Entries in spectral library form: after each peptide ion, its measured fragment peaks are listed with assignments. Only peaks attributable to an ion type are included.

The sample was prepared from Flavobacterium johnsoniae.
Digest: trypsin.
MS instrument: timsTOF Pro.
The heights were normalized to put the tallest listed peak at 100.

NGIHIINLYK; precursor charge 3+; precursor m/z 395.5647
292.169 18 y2-18
310.175 67 y2
405.191 58 b4-17
422.213 38 b4
423.258 17 y3
442.255 24 y7-17^2
450.771 20 y7^2
507.311 18 y8^2
520.277 100 y4-17
537.310 16 y4
633.350 13 y5-17
648.385 32 b6
650.392 31 y5
745.401 12 b7-17
746.456 15 y6-17
Certainty: almost certain

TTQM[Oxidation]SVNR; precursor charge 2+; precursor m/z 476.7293
276.099 8 QM[Oxidation] internal
289.159 30 y2
313.150 13 b3-18
375.677 13 y6^2
388.231 4 y3
457.249 8 y4-18
622.303 89 y5
686.353 76 y6-64
733.322 21 y6-17
750.354 100 y6
787.402 9 y7-64
Certainty: almost certain